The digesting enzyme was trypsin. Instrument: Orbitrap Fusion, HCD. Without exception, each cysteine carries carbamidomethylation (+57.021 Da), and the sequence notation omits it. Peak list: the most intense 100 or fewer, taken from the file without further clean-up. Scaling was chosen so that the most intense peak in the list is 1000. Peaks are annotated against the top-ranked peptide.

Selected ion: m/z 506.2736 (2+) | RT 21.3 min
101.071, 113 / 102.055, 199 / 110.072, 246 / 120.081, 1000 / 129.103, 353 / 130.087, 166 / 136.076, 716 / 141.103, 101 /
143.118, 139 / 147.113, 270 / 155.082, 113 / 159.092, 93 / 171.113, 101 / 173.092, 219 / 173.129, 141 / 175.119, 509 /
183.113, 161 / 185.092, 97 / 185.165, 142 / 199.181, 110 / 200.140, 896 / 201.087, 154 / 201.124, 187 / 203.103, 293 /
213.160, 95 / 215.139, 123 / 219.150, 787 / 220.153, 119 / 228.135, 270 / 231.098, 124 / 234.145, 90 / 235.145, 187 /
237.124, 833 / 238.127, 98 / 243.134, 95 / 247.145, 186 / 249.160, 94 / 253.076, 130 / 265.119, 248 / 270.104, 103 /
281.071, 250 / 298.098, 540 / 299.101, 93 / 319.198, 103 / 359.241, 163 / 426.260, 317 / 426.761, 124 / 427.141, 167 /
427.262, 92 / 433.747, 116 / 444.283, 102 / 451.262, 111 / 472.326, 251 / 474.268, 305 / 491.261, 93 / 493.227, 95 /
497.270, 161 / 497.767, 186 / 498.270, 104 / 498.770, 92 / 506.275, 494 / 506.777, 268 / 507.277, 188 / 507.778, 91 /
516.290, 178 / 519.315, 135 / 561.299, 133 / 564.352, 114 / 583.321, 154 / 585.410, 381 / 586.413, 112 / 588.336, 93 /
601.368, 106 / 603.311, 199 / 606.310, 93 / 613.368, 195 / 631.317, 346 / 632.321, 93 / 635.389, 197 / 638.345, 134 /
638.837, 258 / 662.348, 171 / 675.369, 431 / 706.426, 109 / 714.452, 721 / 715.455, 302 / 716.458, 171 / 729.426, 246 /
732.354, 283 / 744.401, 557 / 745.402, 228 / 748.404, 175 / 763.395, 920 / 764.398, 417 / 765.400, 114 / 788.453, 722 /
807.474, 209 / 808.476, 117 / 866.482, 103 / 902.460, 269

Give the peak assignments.
175.119 y1 +R; 472.326 y4 +ALL; 585.410 y5 +L; 714.452 y6 +E; 426.260 y7^2+ +H; 298.098 b2 +CH; 427.141 b3 +E; 270.104 a2; 497.270 p-18^2+; 497.767 p-17^2+; 506.275 p^2+; 102.055 E immonium; 110.072 H immonium; 299.101 b2 iso1; 426.761 y7^2+ iso1; 427.262 y7^2+ iso2; 498.270 p-17^2+ iso1; 498.770 p-17^2+ iso2; 506.777 p^2+ iso1; 507.277 p^2+ iso2; 507.778 p^2+ iso3; 586.413 y5 iso1; 715.455 y6 iso1; 716.458 y6 iso2

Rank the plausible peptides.
1. CHELALLR - 99%
Further peaks fit a co-eluting peptide: TYIDNLNR (2+, m/z 504.76): 265.119 b2; 493.227 b4; 516.290 y4; 631.317 y5; 744.401 y6